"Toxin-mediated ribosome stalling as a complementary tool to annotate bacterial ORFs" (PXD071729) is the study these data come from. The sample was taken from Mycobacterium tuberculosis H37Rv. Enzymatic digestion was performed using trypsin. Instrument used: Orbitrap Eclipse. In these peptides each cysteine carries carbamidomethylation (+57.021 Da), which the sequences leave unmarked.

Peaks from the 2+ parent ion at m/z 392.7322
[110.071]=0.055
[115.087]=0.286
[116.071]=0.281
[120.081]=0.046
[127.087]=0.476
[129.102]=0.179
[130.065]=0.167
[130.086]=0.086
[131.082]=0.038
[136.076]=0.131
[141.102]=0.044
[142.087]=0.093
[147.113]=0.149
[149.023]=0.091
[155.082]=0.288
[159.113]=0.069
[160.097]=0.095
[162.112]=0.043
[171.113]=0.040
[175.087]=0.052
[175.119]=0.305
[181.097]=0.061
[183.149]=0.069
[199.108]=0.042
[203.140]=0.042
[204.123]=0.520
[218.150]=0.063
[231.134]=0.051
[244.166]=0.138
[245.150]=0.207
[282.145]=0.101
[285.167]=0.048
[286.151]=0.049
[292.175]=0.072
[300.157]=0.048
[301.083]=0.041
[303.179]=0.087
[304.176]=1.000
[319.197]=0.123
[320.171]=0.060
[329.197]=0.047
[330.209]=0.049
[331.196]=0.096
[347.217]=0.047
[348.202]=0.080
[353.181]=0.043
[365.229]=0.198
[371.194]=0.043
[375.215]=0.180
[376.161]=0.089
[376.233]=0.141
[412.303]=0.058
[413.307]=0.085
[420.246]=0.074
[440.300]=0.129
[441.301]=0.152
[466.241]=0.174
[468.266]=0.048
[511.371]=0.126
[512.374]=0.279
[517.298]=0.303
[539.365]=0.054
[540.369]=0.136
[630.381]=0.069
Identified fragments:
y1 +K	147.113
y2 +A	218.150
y3 +T	319.197
y4 +T	420.246
y5 +P	517.298
y6 +L	630.381
b2 +GP	155.082
y1-H2O	129.102
y1-NH3	130.086
a2	127.087
Possible sequences:
1. GPLPTTAK (prob. 99%)
PTMs: none
Molecular formula: C35H61N9O11
Calculated mass: 783.4491 Da
Precursor error: +1.0 ppm
Cleavages seen: 6 of 7
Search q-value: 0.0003
Taxon: Mycobacterium tuberculosis
Order not shown by the fragments: G1-P2